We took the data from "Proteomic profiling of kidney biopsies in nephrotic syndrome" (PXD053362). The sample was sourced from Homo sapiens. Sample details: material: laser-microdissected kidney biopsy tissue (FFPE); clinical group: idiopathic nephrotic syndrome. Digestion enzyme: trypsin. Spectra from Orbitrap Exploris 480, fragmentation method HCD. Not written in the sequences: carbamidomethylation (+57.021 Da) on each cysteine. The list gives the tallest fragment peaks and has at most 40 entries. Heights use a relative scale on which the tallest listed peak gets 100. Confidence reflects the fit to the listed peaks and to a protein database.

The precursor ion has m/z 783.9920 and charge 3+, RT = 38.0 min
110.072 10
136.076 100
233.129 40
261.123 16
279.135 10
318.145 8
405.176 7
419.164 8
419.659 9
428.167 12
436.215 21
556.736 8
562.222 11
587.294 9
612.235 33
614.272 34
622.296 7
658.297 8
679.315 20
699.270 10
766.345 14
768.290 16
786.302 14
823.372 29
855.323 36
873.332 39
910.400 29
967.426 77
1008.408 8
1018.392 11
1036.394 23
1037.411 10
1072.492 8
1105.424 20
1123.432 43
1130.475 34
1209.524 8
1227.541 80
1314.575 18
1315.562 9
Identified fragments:
- 110.07: immonium H
- 136.08: immonium Y
- 233.13: int. PY-CO
- 261.12: int. PY
- 318.15: int. PYG
- 405.18: int. SPYG
- 428.17: b10-H2O++
- 436.22: y4
- 556.74: y11-H2O++
- 562.22: b12++
- 612.24: b7
- 614.27: y12++
- 622.30: y5
- 679.32: y6
- 699.27: b8
- 766.35: y7
- 768.29: b9-H2O
- 786.30: b9
- 823.37: y8
- 855.32: b10-H2O
- 873.33: b10
- 910.40: y9
- 967.43: y10
- 1008.41: a11
- 1018.39: b11-H2O
- 1036.39: b11
- 1105.42: b12-H2O
- 1123.43: b12
- 1130.48: y11
- 1209.52: y12-H2O
- 1227.54: y12
- 1314.58: y13
First choice: HGSGSGQ(deam)SSSYSPYGSGSGWSSSR, probability 0.90
Elemental formula: C96H136N30O40
Theoretical neutral mass: 2348.9530 Da
Matched intensity: 92%
Bond coverage: 14 of 23
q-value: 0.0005
Protein's organism: Homo sapiens
Precursor neutral mass: 2348.954 Da